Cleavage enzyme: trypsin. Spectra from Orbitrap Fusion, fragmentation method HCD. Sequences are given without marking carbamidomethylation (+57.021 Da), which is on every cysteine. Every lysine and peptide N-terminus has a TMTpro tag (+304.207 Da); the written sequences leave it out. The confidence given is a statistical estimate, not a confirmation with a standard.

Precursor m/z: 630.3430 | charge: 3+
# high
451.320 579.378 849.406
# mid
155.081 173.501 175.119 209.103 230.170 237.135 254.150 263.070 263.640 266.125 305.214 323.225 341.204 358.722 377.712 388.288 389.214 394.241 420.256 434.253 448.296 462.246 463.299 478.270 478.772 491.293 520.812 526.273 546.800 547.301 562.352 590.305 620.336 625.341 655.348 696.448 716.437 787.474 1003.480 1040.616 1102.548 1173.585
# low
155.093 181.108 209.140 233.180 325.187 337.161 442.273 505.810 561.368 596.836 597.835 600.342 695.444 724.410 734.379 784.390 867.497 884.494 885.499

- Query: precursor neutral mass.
  The value is 1888.007 Da, the product of (m/z − 1.00728) and 3.

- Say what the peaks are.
  y1 +K = 451.320, y2 +Q = 579.378, y3 +H = 716.437, y3²⁺ = 358.722, y4 +A = 787.474, y4²⁺ = 394.241, y7 +PGV = 1040.616, y7²⁺ = 520.812, b1 +W = 491.293, b2 +E = 620.336, b4 +GG = 734.379, b5 +D = 849.406, b7 +PG = 1003.480, b8 +V = 1102.548, b9 +A = 1173.585, y2-H2O = 561.368, y2-NH3 = 562.352, y9-H2O²⁺ = 597.835, a1 = 463.299, int(PG) = 155.081, int(AH-CO) = 181.108, int(AH) = 209.103, int(PGV) = 254.150, int(HQ) = 266.125, int(PGVA) = 325.187, int(AHQ) = 337.161, int(PGVAH) = 462.246, int(PGVAHQ) = 590.305, cleaved tag = 305.214

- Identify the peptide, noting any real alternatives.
  1) WEGGDPGVAHQK (confidence 0.99)

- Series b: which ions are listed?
  b1, b2, b4, b5, b7, b8 and b9.